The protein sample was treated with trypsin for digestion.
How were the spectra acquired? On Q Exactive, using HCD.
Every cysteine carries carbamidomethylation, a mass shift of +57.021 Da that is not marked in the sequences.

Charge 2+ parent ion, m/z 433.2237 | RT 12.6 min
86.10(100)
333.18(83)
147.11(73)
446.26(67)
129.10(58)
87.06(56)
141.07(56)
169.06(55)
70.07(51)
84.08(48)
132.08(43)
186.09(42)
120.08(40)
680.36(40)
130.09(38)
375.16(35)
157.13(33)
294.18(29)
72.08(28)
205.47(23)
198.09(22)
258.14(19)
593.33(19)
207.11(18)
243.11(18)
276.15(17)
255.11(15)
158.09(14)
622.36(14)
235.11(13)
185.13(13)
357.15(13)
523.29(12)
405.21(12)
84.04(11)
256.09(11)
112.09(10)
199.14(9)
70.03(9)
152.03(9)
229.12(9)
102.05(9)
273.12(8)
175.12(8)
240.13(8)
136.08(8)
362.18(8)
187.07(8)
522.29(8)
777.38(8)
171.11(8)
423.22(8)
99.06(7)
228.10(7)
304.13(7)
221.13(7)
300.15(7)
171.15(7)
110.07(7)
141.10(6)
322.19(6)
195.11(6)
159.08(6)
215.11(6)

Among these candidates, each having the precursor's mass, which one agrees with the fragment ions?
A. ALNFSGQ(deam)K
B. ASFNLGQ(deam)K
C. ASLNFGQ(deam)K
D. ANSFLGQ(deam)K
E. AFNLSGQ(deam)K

D - ANSFLGQ(deam)K.

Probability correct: 0.99
Peaks accounted for: 84.08 -> imm(K-NH3), 86.10 -> imm(L/I), 87.06 -> imm(N), 120.08 -> imm(F), 129.10 -> y1-H2O, 130.09 -> y1-NH3, 147.11 -> y1, 158.09 -> a2, 159.08 -> int GQ(deam)-CO, 169.06 -> b2-NH3, 171.11 -> int LG, 186.09 -> b2, 187.07 -> int GQ(deam), 207.11 -> int SF-CO, 235.11 -> int SF, 255.11 -> b3-H2O, 256.09 -> b3-NH3, 258.14 -> y2-H2O, 273.12 -> b3, 276.15 -> y2, 300.15 -> int LGQ(deam), 333.18 -> y3, 405.21 -> int SFLG, 446.26 -> y4, 593.33 -> y5, 680.36 -> y6, 777.38 -> y7-NH3